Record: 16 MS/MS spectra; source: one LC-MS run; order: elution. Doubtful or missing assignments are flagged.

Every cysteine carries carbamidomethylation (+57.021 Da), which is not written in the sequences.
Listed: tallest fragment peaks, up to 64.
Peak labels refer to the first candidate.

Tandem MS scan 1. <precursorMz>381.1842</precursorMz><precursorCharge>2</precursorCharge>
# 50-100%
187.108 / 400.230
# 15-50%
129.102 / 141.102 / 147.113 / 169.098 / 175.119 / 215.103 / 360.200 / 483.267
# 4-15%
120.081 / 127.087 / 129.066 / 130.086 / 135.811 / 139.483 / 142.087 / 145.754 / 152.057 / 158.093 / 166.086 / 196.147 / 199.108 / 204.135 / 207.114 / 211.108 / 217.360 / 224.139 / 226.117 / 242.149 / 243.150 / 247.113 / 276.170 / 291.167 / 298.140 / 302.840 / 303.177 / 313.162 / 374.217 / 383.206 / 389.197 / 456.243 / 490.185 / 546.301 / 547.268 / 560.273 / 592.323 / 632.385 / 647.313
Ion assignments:
| m/z | ion |
|---|---|
| 175.119 | y_1 |
| 303.177 | y_3 |
| 400.230 | y_4 |
| 547.268 | y_5 |
| 215.103 | b_2 |
| 158.093 | y_1-17 |
| 383.206 | y_4-17 |
| 483.267 | y_5-64 |
| 298.140 | b_3-64 |
| 187.108 | a_2 |
| 226.117 | internal-PAG |
Possible peptides:
* DVM[+15.9949]PAGR - 0.98

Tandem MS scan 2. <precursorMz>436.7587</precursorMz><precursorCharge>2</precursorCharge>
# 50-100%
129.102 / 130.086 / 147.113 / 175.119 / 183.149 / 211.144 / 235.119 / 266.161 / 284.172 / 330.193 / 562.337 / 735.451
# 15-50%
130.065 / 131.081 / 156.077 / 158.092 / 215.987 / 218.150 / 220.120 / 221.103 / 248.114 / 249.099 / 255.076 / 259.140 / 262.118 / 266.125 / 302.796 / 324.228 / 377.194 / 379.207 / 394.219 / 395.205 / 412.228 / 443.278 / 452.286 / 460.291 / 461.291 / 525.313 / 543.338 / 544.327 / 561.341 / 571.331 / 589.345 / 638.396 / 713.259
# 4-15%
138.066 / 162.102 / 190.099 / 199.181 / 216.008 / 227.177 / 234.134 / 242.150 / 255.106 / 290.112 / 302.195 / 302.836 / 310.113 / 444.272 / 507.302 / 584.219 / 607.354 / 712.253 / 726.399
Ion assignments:
| m/z | ion |
|---|---|
| 147.113 | y_1 |
| 284.172 | y_2 |
| 412.228 | y_3 |
| 525.313 | y_4 |
| 638.396 | y_5 |
| 735.451 | y_6 |
| 235.119 | b_2 |
| 461.291 | b_4 |
| 589.345 | b_5 |
| 726.399 | b_6 |
| 129.102 | y_1-18 |
| 130.086 | y_1-17 |
| 266.161 | y_2-18 |
| 394.219 | y_3-18 |
| 395.205 | y_3-17 |
| 507.302 | y_4-18 |
| 330.193 | b_3-18 |
| 443.278 | b_4-18 |
| 571.331 | b_5-18 |
| 324.228 | internal-PLI |
| 379.207 | internal-IQH |
| 452.286 | internal-PLIQ |
Possible peptides:
* HPLIQHK - 0.99

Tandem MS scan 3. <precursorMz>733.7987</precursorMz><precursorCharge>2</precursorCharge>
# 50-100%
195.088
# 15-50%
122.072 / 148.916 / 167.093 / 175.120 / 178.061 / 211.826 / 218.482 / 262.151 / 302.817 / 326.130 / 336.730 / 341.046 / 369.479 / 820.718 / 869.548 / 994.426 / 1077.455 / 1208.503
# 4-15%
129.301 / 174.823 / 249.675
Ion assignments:
| m/z | ion |
|---|---|
| 175.120 | y_1 |
| 262.151 | y_2 |
| 994.426 | y_9 |
| 195.088 | b_2 |
| 326.130 | b_3 |
| 167.093 | a_2 |
Possible peptides:
* GHMM[+15.9949]GNNNFGESR - 0.90

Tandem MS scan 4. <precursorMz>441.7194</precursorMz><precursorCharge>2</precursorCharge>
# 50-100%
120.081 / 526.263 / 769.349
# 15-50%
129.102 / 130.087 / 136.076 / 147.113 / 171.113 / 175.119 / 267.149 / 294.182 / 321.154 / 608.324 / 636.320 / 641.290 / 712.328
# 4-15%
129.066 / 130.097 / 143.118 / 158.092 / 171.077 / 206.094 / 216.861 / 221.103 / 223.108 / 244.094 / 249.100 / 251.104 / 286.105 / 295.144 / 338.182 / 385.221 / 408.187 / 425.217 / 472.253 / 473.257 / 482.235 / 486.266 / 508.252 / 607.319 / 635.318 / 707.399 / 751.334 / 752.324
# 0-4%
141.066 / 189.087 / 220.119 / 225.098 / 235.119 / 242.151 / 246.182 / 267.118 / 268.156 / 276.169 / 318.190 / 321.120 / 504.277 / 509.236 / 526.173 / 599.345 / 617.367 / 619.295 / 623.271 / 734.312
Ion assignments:
| m/z | ion |
|---|---|
| 175.119 | y_1 |
| 338.182 | y_2 |
| 425.217 | y_3 |
| 526.263 | y_4 |
| 641.290 | y_5 |
| 712.328 | y_6 |
| 769.349 | y_7 |
| 171.113 | b_2 |
| 242.151 | b_3 |
| 158.092 | y_1-17 |
| 408.187 | y_3-17 |
| 508.252 | y_4-18 |
| 509.236 | y_4-17 |
| 751.334 | y_7-18 |
| 752.324 | y_7-17 |
| 143.118 | a_2 |
| 129.066 | internal-GA |
| 171.077 | internal-TS-18 |
| 189.087 | internal-TS |
| 223.108 | internal-SY-28 |
| 244.094 | internal-GAD |
| 251.104 | internal-SY |
| 136.076 | imm. Y |
Possible peptides:
* IGADTSYR - 0.99

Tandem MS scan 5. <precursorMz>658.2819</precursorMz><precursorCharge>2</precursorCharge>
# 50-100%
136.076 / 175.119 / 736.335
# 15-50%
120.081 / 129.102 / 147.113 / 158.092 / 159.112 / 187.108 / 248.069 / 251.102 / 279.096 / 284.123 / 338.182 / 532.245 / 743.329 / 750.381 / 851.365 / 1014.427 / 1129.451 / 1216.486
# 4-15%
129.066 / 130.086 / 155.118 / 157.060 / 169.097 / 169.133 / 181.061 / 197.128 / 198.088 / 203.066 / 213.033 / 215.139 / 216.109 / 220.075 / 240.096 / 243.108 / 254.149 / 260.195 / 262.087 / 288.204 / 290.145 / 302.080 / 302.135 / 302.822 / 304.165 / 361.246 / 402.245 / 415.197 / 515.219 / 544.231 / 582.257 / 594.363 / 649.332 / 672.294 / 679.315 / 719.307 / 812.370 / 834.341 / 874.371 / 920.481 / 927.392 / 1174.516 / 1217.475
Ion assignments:
| m/z | ion |
|---|---|
| 175.119 | y_1 |
| 290.145 | y_2 |
| 532.245 | y_4 |
| 679.315 | y_5 |
| 736.335 | y_6 |
| 851.365 | y_7 |
| 1014.427 | y_8 |
| 1129.451 | y_9 |
| 1216.486 | y_10 |
| 187.108 | b_2 |
| 302.135 | b_3 |
| 158.092 | y_1-17 |
| 515.219 | y_4-17 |
| 719.307 | y_6-17 |
| 834.341 | y_7-17 |
| 169.097 | b_2-18 |
| 284.123 | b_3-18 |
| 159.112 | a_2 |
| 203.066 | internal-SD |
| 243.108 | internal-NQ |
| 251.102 | internal-DY-28 |
| 279.096 | internal-DY |
| 120.081 | imm. F |
| 136.076 | imm. Y |
Possible peptides:
* VSDYDGFNQDR - 0.99
Another precursor seems to contribute: SCM[+15.9949]GLTGCATIK [z=2] - y_1 147.113, b_2 248.069, y_2 260.195, y_3 361.246, y_6 649.332, y_7 750.381, y_9 920.481

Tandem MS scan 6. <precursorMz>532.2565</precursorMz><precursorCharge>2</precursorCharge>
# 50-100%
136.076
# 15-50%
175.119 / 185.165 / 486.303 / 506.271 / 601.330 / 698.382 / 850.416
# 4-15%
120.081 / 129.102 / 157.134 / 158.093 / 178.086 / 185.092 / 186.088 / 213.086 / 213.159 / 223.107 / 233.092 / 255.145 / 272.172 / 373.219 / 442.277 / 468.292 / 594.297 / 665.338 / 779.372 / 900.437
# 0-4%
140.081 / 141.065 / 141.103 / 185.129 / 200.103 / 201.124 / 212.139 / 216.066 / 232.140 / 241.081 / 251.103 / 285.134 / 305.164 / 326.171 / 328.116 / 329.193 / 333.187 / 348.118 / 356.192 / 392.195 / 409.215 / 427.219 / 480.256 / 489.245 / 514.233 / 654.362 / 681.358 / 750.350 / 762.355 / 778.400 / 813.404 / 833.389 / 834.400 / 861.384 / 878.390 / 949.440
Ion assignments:
| m/z | ion |
|---|---|
| 175.119 | y_1 |
| 272.172 | y_2 |
| 373.219 | y_3 |
| 486.303 | y_4 |
| 601.330 | y_5 |
| 698.382 | y_6 |
| 813.404 | y_7 |
| 900.437 | y_8 |
| 251.103 | b_2 |
| 158.093 | y_1-17 |
| 255.145 | y_2-17 |
| 356.192 | y_3-17 |
| 468.292 | y_4-18 |
| 681.358 | y_6-17 |
| 233.092 | b_2-18 |
| 348.118 | b_3-18 |
| 223.107 | a_2 |
| 185.092 | internal-DP-28 |
| 213.086 | internal-DP |
| 326.171 | internal-PDL |
| 328.116 | internal-DPD |
| 427.219 | internal-PDLT |
| 136.076 | imm. Y |
Possible peptides:
* YSDPDLTPR - 0.99

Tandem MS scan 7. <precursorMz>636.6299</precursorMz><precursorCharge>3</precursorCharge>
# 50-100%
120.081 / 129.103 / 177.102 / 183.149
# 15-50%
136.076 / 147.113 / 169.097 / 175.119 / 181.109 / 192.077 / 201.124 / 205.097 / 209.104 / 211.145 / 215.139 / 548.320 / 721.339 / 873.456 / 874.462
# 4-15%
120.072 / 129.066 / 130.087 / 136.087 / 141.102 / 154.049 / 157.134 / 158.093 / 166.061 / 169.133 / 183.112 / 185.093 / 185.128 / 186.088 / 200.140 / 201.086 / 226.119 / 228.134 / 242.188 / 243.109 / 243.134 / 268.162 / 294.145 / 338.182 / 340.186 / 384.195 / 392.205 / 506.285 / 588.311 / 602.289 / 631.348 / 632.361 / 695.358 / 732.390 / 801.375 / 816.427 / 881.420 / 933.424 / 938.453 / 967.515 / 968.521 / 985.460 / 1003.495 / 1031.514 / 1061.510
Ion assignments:
| m/z | ion |
|---|---|
| 175.119 | y_1 |
| 721.339 | y_5 |
| 933.424 | y_7 |
| 602.289 | y_9(2+) |
| 243.134 | b_2 |
| 158.093 | y_1-17 |
| 215.139 | a_2 |
Possible peptides:
* IESM[+15.9949]VENRPDWCISR - 0.90

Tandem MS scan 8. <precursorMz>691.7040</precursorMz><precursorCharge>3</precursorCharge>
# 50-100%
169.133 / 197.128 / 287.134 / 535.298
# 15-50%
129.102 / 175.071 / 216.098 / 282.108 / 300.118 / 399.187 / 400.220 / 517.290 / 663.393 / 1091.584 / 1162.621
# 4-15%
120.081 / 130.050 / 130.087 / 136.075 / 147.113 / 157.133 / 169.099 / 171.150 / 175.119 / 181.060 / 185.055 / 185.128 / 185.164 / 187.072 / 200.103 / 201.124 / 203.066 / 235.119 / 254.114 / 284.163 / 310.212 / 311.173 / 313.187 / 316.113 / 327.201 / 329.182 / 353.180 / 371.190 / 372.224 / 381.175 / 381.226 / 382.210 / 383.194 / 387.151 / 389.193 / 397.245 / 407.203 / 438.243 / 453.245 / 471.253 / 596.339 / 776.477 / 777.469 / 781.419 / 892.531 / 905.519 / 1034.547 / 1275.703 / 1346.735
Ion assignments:
| m/z | ion |
|---|---|
| 147.113 | y_1 |
| 381.226 | y_3 |
| 438.243 | y_4 |
| 535.298 | y_5 |
| 663.393 | y_6 |
| 776.477 | y_7 |
| 905.519 | y_8 |
| 1091.584 | y_10 |
| 1162.621 | y_11 |
| 1275.703 | y_12 |
| 1346.735 | y_13 |
| 781.419 | y_15(2+) |
| 203.066 | b_2 |
| 300.118 | b_3 |
| 399.187 | b_4 |
| 129.102 | y_1-18 |
| 130.087 | y_1-17 |
| 185.055 | b_2-18 |
| 282.108 | b_3-18 |
| 381.175 | b_4-18 |
| 175.071 | a_2 |
| 371.190 | a_4 |
| 157.133 | internal-AL-28 |
| 169.133 | internal-PV-28 |
| 185.128 | internal-AL |
| 187.072 | internal-GE |
| 197.128 | internal-PV |
| 200.103 | internal-QA |
| 201.124 | internal-IS |
| 216.098 | internal-SQ |
| 235.119 | internal-PH |
| 287.134 | internal-SQA |
| 310.212 | internal-PVI |
| 311.173 | internal-ISQ-18 |
| 313.187 | internal-QAL |
| 316.113 | internal-GEE |
| 329.182 | internal-ISQ |
| 387.151 | internal-AGEE |
| 389.193 | internal-PGPH |
| 397.245 | internal-SPVI |
| 400.220 | internal-ISQA |
| 596.339 | internal-PVISQA |
Possible peptides:
* DSPVISQALAGEEIKPGPHK - 0.99

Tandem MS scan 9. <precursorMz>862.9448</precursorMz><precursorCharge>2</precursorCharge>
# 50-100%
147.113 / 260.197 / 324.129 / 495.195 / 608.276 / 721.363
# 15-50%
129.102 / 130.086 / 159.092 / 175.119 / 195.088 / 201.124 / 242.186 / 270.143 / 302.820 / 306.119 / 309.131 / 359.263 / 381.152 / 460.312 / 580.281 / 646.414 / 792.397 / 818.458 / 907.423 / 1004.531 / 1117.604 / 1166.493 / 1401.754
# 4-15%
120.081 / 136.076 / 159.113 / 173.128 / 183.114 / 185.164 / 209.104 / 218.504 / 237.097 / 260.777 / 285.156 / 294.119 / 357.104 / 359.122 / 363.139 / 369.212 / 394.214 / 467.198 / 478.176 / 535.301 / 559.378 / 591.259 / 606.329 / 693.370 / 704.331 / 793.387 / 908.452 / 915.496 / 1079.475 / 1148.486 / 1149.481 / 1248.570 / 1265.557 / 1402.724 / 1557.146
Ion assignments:
| m/z | ion |
|---|---|
| 147.113 | y_1 |
| 260.197 | y_2 |
| 359.263 | y_3 |
| 460.312 | y_4 |
| 559.378 | y_5 |
| 646.414 | y_6 |
| 818.458 | y_8 |
| 1004.531 | y_10 |
| 1117.604 | y_11 |
| 1401.754 | y_14 |
| 324.129 | b_3 |
| 381.152 | b_4 |
| 495.195 | b_5 |
| 608.276 | b_6 |
| 721.363 | b_7 |
| 792.397 | b_8 |
| 907.423 | b_9 |
| 1079.475 | b_11 |
| 1166.493 | b_12 |
| 1265.557 | b_13 |
| 129.102 | y_1-18 |
| 130.086 | y_1-17 |
| 242.186 | y_2-18 |
| 306.119 | b_3-18 |
| 363.139 | b_4-18 |
| 478.176 | b_5-17 |
| 591.259 | b_6-17 |
| 704.331 | b_7-17 |
| 1148.486 | b_12-18 |
| 1149.481 | b_12-17 |
| 1248.570 | b_13-17 |
| 467.198 | a_5 |
| 580.281 | a_6 |
| 693.370 | a_7 |
| 173.128 | internal-VT-28 |
| 183.114 | internal-VT-18 |
| 195.088 | internal-HG |
| 201.124 | internal-VT |
| 209.104 | internal-AH |
| 285.156 | internal-GNL |
| 309.131 | internal-HGN |
Possible peptides:
* DAHGNLLADGDSVTVIK - 0.99

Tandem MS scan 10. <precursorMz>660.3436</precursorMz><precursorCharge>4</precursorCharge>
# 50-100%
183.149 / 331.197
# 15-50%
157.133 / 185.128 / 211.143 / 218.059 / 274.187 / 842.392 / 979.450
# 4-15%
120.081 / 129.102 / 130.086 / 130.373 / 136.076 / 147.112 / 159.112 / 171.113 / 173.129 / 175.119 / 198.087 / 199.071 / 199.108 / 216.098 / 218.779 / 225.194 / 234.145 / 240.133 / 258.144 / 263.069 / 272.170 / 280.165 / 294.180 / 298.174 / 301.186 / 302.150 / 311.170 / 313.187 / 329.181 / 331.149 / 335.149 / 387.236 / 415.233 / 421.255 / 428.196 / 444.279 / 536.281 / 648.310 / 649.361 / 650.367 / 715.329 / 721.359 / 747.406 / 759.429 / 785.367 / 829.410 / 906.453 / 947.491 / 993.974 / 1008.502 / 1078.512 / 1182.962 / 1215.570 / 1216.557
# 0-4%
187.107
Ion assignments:
| m/z | ion |
|---|---|
| 175.119 | y_1 |
| 335.149 | y_2 |
| 648.310 | y_5 |
| 785.367 | y_6 |
| 842.392 | y_7 |
| 979.450 | y_8 |
| 1078.512 | y_9 |
| 1215.570 | y_10 |
| 993.974 | y_17(2+) |
| 185.128 | b_2 |
| 329.181 | b_4 |
| 311.170 | b_4-18 |
| 157.133 | a_2 |
| 301.186 | a_4 |
| 198.087 | internal-ASG-18 |
| 216.098 | internal-ASG |
| 240.133 | internal-SGL-18 |
| 258.144 | internal-SGL |
| 280.165 | internal-PLS-18 |
| 298.174 | internal-PLS |
Possible peptides:
* IASGLPLSVTQDQIHVHGHAIECR - 0.90

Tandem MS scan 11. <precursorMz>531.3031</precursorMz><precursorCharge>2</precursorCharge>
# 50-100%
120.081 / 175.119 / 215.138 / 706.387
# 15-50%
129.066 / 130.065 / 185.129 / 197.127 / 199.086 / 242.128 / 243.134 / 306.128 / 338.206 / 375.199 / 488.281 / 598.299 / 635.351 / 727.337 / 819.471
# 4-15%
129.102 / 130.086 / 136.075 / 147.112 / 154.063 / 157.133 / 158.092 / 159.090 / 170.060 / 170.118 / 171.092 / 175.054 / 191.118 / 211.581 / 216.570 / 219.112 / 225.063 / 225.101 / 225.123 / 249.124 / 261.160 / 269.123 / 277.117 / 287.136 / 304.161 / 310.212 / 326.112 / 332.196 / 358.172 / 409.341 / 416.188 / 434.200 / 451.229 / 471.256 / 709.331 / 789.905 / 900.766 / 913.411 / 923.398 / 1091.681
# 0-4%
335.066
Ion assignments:
| m/z | ion |
|---|---|
| 175.119 | y_1 |
| 304.161 | y_2 |
| 375.199 | y_3 |
| 488.281 | y_4 |
| 635.351 | y_5 |
| 706.387 | y_6 |
| 819.471 | y_7 |
| 243.134 | b_2 |
| 158.092 | y_1-17 |
| 287.136 | y_2-17 |
| 358.172 | y_3-17 |
| 471.256 | y_4-17 |
| 225.123 | b_2-18 |
| 338.206 | b_3-18 |
| 215.138 | a_2 |
| 157.133 | internal-IA-28 |
| 185.129 | internal-IA |
| 191.118 | internal-AF-28 |
| 219.112 | internal-AF |
| 261.160 | internal-FL |
| 332.196 | internal-IAF |
| 120.081 | imm. F |
Possible peptides:
* EIIAFLAER - 0.99

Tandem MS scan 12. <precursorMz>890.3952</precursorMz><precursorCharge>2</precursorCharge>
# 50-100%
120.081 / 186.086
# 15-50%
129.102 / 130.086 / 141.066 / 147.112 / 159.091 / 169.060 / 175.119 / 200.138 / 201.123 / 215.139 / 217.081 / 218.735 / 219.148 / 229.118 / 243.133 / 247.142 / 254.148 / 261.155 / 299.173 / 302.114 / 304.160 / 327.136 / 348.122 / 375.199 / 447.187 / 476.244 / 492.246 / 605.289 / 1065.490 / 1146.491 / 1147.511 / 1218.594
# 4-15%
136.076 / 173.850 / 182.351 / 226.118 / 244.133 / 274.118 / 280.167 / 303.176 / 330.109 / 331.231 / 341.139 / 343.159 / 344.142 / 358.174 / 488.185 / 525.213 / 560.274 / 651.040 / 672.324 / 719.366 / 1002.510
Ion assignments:
| m/z | ion |
|---|---|
| 147.112 | y_1 |
| 261.155 | y_2 |
| 375.199 | y_3 |
| 476.244 | y_4 |
| 605.289 | y_5 |
| 1065.490 | y_9 |
| 186.086 | b_2 |
| 299.173 | b_3 |
| 129.102 | y_1-18 |
| 130.086 | y_1-17 |
| 244.133 | y_2-17 |
| 358.174 | y_3-17 |
| 169.060 | b_2-17 |
| 330.109 | internal-DTM-18 |
| 343.159 | internal-NLD |
| 344.142 | internal-LDD |
| 348.122 | internal-DTM |
| 159.091 | imm. W |
Possible peptides:
* ANLDDWDTMIETNNK - 0.99

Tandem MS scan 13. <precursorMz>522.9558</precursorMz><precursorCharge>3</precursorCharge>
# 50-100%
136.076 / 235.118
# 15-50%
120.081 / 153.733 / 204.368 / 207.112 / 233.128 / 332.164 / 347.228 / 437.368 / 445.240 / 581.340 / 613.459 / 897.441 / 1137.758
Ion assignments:
| m/z | ion |
|---|---|
| 347.228 | y_3 |
| 581.340 | y_5 |
| 445.240 | b_4 |
| 136.076 | imm. Y |
Possible peptides:
* LPYALDALEPHISK - 0.60

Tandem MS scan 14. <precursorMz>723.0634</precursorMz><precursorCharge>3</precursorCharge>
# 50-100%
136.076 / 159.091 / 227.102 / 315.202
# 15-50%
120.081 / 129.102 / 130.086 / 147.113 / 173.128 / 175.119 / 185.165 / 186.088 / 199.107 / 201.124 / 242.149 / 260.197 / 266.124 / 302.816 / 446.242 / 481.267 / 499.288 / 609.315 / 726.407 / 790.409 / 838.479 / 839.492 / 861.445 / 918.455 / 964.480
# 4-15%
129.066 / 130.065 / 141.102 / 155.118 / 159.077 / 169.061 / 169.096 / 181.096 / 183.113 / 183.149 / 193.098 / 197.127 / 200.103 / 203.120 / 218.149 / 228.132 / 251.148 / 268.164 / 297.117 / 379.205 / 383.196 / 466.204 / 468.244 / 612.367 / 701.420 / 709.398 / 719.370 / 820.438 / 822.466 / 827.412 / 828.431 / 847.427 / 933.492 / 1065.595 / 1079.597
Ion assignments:
| m/z | ion |
|---|---|
| 147.113 | y_1 |
| 218.149 | y_2 |
| 315.202 | y_3 |
| 446.242 | y_4 |
| 790.409 | y_8 |
| 861.445 | y_9 |
| 129.066 | b_2 |
| 242.149 | b_3 |
| 499.288 | b_5 |
| 612.367 | b_6 |
| 726.407 | b_7 |
| 839.492 | b_8 |
| 1065.595 | b_10 |
| 129.102 | y_1-18 |
| 130.086 | y_1-17 |
| 201.124 | y_2-17 |
| 709.398 | b_7-17 |
| 822.466 | b_8-17 |
| 468.244 | internal-PELQ |
Possible peptides:
* AGLKEINLPELQAGSSIMPAK - 0.99

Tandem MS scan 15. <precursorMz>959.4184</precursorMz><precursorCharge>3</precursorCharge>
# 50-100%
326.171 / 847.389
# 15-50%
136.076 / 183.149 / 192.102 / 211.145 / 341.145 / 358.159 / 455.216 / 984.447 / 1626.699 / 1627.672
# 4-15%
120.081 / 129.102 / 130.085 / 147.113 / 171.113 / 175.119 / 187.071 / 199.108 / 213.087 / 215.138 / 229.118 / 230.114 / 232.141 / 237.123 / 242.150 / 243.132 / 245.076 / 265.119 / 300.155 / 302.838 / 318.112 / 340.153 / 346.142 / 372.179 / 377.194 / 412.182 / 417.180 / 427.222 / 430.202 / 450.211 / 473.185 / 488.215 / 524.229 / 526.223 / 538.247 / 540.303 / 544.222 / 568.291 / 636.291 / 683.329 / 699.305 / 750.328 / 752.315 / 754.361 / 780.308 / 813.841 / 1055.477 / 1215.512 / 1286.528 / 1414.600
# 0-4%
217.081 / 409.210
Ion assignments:
| m/z | ion |
|---|---|
| 175.119 | y_1 |
| 232.141 | y_2 |
| 450.211 | y_4 |
| 636.291 | y_5 |
| 750.328 | y_6 |
| 847.389 | y_7 |
| 984.447 | y_8 |
| 1055.477 | y_9 |
| 1215.512 | y_10 |
| 1286.528 | y_11 |
| 1414.600 | y_12 |
| 1626.699 | y_14 |
| 813.841 | y_14(2+) |
| 265.119 | b_2 |
| 699.305 | y_12-17(2+) |
| 237.123 | a_2 |
| 300.155 | internal-LDA |
| 318.112 | internal-DAM |
| 326.171 | internal-PLD |
| 340.153 | internal-LDE-18 |
| 341.145 | internal-PDQ |
| 358.159 | internal-LDE |
| 412.182 | internal-PDQA |
| 455.216 | internal-PLDE |
| 473.185 | internal-DELD |
| 136.076 | imm. Y |
Possible peptides:
* YTPLDELDAMTPDQACAHPNWSMGR - 0.99

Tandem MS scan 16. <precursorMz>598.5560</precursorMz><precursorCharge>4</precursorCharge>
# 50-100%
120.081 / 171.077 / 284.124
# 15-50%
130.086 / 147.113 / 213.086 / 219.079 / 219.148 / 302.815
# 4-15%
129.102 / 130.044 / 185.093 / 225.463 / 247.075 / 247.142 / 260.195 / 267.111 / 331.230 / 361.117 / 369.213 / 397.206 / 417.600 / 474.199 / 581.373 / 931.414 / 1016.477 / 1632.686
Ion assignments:
| m/z | ion |
|---|---|
| 147.113 | y_1 |
| 260.195 | y_2 |
| 331.230 | y_3 |
| 581.373 | y_5 |
| 247.075 | b_2 |
| 361.117 | b_4 |
| 474.199 | b_5 |
| 129.102 | y_1-18 |
| 130.086 | y_1-17 |
| 219.079 | a_2 |
| 185.093 | internal-PD-28 |
| 213.086 | internal-PD |
| 219.148 | internal-FV-28 |
| 247.142 | internal-FV |
| 284.124 | internal-PDA |
| 397.206 | internal-LPDA |
| 120.081 | imm. F |
Possible peptides:
* DMGGLPDALFVIDAEHEHIAIK - 0.90

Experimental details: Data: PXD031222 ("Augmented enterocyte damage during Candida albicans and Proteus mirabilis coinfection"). The study's record names Candida albicans and Proteus mirabilis HI4320. Conditions of this sample: strain: HI4320; medium: KBM cell culture medium; treatment: none (unconditioned medium); time: 5 h. Enzyme used for proteolysis: trypsin. Note that the instrument was Q Exactive HF.